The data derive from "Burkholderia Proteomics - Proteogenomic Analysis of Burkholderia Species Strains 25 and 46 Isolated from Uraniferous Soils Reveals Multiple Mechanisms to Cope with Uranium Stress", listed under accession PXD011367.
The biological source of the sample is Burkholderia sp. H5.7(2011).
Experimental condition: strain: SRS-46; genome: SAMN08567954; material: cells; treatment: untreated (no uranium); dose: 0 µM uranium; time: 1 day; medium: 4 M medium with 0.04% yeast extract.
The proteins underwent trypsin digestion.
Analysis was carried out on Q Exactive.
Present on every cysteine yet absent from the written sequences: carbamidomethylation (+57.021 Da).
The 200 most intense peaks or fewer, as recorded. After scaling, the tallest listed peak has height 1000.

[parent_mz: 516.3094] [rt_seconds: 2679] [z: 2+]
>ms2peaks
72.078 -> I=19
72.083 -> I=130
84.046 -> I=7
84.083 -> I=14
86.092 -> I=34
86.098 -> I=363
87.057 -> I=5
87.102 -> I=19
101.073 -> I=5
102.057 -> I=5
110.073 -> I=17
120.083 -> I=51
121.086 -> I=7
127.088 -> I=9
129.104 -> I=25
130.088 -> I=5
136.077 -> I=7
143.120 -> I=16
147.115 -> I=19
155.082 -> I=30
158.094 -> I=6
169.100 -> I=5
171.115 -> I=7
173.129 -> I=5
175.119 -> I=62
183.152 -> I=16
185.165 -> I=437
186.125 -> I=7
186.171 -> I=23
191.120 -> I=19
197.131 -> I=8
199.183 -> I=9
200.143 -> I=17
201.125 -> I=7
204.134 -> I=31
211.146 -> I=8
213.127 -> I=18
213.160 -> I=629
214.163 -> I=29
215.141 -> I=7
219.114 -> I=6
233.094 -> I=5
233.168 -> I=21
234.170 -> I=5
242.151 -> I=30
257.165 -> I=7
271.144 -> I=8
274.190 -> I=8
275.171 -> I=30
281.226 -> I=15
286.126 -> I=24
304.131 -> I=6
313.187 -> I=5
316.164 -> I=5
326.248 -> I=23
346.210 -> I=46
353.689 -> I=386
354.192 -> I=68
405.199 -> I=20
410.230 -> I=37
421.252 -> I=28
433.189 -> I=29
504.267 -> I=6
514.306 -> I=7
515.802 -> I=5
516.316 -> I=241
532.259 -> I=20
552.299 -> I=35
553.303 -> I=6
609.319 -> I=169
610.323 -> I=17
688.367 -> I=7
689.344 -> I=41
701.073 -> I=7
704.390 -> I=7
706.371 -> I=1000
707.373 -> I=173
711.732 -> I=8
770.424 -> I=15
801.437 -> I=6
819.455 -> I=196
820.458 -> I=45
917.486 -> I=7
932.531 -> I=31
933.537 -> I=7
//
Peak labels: y1+ +R 175.119 | y2+ +V 274.190 | y3+ +F 421.252 | y4+ +M 552.299 | y5+ +G 609.319 | y6+ +P 706.371 | y6++ 353.689 | y7+ +L 819.455 | y7++ 410.230 | y8+ +L 932.531 | b2+ +VL 213.160 | y1-NH3+ 158.094 | y2-NH3+ 257.165 | y6-NH3+ 689.344 | a2+ 185.165 | PG-CO internal 127.088 | PG internal 155.082 | LP internal 211.146 | PGMF internal 433.189 | PGMFV internal 532.259 | imm V 72.083 | imm L/I 86.098 | imm F 120.083 | imm L/I M+1 87.102 | imm F M+1 121.086 | a2+ M+1 186.171 | b2+ M+1 214.163 | y6++ M+1 354.192 | y4+ M+1 553.303 | y5+ M+1 610.323 | y6+ M+1 707.373 | y7+ M+1 820.458 | y8+ M+1 933.537
What it could be:
* VLLPGMFVR	0.99
PTMs: none
Elemental formula: C49H82N12O10S
Precursor error: +4.3 ppm
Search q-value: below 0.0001
Neutral mass: 1030.604 Da